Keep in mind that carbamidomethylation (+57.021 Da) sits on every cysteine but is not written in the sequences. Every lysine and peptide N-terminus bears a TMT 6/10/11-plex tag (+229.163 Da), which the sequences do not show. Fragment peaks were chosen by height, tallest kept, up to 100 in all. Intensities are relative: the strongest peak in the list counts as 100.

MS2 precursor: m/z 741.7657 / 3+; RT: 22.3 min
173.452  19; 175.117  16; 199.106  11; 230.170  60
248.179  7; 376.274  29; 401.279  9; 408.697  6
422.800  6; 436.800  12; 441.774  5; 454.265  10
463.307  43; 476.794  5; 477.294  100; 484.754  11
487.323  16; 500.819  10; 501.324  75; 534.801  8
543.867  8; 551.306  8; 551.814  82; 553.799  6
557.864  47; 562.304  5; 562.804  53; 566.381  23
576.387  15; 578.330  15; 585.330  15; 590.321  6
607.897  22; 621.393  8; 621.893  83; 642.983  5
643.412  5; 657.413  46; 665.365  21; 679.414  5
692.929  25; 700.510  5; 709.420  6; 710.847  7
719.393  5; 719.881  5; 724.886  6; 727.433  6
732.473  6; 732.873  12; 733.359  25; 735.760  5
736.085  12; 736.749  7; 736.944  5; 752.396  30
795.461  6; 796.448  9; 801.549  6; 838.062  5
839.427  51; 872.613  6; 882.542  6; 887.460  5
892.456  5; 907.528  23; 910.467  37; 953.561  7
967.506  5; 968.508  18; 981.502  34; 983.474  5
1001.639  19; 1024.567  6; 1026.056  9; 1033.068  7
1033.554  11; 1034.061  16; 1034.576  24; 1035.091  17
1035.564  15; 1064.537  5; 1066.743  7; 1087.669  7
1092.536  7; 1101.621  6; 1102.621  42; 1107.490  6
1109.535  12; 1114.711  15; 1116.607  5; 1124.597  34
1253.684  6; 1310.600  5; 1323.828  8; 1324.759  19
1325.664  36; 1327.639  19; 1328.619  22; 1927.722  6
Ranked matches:
#1 KITAELQAASSSDSK 99%
Calculated mass: 2222.2727 Da
Error: +1.2 ppm
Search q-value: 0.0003
Order taken from the database: K1-I2
What each peak is:
- 230.170: intact tag
- 376.274: y1
- 401.279: b3²⁺
- 436.800: b4²⁺
- 463.307: y2
- 501.324: b5²⁺
- 557.864: b6²⁺
- 578.330: y3
- 621.893: b7²⁺
- 657.413: b8²⁺
- 665.365: y4
- 692.929: b9²⁺
- 700.510: b2
- 727.433: b10-H2O²⁺
- 735.760: p-H2O³⁺
- 736.085: p-NH3³⁺
- 752.396: y5
- 801.549: b3
- 839.427: y6
- 892.456: y7-H2O
- 910.467: y7
- 981.502: y8
- 1001.639: b5
- 1092.536: y9-NH3
- 1114.711: b6

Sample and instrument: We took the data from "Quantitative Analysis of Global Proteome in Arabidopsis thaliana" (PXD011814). Sample origin: Arabidopsis thaliana. Experimental condition: material: seedling. Enzyme: trypsin. Fragmentation: HCD; instrument: Q Exactive.